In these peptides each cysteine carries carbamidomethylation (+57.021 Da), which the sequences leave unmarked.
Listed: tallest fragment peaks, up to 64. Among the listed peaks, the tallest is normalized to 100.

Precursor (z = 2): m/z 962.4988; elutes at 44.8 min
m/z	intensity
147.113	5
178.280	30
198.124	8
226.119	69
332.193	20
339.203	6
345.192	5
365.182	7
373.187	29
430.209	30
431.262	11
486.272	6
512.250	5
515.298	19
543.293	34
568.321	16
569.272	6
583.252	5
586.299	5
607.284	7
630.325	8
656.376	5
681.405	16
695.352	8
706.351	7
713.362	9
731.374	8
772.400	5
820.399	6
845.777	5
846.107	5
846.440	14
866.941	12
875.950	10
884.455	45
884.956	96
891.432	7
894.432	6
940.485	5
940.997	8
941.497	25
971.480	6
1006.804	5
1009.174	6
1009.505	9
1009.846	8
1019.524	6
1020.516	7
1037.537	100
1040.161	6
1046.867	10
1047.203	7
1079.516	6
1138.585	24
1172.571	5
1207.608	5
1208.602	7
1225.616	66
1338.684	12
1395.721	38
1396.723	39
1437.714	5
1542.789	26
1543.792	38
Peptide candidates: {"[Carbamyl]-LPQFGISTPGSDLHVNAK": "favoured, 70%", "none of these": "outside chance, 30%"}
Precursor neutral mass: 1922.983 Da
What each peak is:
y1	147.113
internal-PQ-CO	198.124
internal-PQ	226.119
y3	332.193
b3-NH3	365.182
internal-PQF	373.187
internal-PQFG	430.209
y4	431.262
b4-NH3	512.250
internal-PQFGI	543.293
y5	568.321
b5-NH3	569.272
b5	586.299
internal-PGSDLH	607.284
internal-PQFGIS	630.325
y6	681.405
y17²⁺	884.455
y9	940.485
y10-H2O	1019.524
y10-NH3	1020.516
y10	1037.537
y11	1138.585
y12-H2O	1207.608
y12-H2O M+1	1208.602
y12	1225.616
y14	1395.721
y14 M+1	1396.723
y15	1542.789
y15 M+1	1543.792

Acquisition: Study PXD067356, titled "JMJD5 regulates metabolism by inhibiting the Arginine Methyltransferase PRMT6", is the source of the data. The study covers Homo sapiens and Mus musculus. Recorded for this sample: genotype: JMJD5 catalytically dead mutant. Proteolysis was carried out with trypsin. The mass spectrometer used was Orbitrap Fusion Lumos, with HCD as the fragmentation method.